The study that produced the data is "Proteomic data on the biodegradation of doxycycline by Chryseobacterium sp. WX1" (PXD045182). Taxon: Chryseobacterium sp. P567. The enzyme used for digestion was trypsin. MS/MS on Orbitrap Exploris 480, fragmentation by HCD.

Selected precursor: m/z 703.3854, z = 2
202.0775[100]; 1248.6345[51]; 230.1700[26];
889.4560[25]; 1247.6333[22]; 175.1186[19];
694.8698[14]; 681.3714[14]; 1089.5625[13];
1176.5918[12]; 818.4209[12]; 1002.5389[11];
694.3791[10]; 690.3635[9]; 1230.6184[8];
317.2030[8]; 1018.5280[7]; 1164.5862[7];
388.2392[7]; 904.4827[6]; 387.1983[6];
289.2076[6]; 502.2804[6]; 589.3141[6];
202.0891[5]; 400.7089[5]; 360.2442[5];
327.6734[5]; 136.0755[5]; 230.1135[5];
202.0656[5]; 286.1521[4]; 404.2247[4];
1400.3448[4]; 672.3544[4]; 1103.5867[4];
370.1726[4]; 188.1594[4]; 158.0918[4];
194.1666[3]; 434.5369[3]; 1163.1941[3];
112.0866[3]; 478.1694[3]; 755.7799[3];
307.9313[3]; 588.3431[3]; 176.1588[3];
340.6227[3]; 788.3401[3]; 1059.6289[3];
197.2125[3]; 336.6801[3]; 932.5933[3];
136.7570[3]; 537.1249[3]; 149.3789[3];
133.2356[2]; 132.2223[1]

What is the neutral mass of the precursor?
Multiplying (m/z − 1.00728) by 2 gives a neutral mass of 1404.756 Da.

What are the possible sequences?
- (tmt)-SANSTQAITQR 0.99

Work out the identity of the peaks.
- y1+ +R, 175.12
- y3+ +TQ, 404.22
- y5+ +AI, 588.34
- y8+ +STQ, 904.48
- y9+ +N, 1018.53
- y10+ +A, 1089.56
- b1+ +(tmt)-S, 317.20
- b2+ +A, 388.24
- b3+ +N, 502.28
- b4+ +S, 589.31
- b5+ +T, 690.36
- b6+ +Q, 818.42
- b7+ +A, 889.46
- b8+ +I, 1002.54
- b9+ +T, 1103.59
- y1-NH3+, 158.09
- y2-NH3+, 286.15
- y3-NH3+, 387.20
- b5-H2O+, 672.35
- a1+, 289.21
- a2+, 360.24
- precursor-H2O++, 694.38
- precursor-NH3++, 694.87
- imm. R-NH3, 112.09
- intact tag, 230.17